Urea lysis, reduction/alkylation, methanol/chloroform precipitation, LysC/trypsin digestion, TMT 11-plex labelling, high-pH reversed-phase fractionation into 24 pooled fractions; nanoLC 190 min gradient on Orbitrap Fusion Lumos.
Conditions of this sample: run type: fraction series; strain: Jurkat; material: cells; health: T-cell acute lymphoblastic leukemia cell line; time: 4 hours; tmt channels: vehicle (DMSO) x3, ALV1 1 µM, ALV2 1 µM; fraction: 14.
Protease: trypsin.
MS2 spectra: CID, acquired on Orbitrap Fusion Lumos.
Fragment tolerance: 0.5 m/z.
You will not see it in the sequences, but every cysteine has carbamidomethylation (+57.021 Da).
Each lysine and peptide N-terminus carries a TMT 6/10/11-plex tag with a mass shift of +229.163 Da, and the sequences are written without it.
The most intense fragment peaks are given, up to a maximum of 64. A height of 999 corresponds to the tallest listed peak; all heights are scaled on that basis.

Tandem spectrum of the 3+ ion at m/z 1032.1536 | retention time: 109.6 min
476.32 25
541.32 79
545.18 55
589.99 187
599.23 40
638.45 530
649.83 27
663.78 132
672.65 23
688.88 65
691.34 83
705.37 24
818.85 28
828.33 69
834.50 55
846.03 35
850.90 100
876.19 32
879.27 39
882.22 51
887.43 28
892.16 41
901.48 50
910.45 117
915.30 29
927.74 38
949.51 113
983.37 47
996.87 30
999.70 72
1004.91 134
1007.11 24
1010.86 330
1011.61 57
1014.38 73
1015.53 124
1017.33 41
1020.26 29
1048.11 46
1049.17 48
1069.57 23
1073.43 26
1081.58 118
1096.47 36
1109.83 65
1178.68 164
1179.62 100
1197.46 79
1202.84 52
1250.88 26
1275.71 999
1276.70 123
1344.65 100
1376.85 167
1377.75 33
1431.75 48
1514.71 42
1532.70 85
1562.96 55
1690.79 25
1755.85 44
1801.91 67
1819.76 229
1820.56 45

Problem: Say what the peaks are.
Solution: y4 = 476.32 | y10^2 = 541.32 | b3 = 545.18 | y11^2 = 589.99 | y12^2 = 638.45 | y13^2 = 688.88 | y6 = 691.34 | b4 = 705.37 | y7 = 828.33 | b5 = 834.50 | y22^3 or b12-H2O^2 = 850.90 | y16^2 = 876.19 | b13-H2O^2 = 901.48 | b13^2 or y8-NH3 = 910.45 | b6 or y17^2 = 949.51 | y10 = 1081.58 | b7 = 1096.47 | y11 = 1178.68 | y11 isotope = 1179.62 | b8 = 1197.46 | b19^2 = 1202.84 | y12 or y22^2 = 1275.71 | b9 = 1344.65 | y13 = 1376.85 | y13 isotope = 1377.75 | b10 = 1431.75 | b11-H2O = 1514.71 | b11 = 1532.70 | y14 = 1562.96 | b13 = 1819.76

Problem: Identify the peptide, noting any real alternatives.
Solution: DTVCEDM(+15.99)TFSTWTPPPGVHSQTLSR
Chance of being right: 99%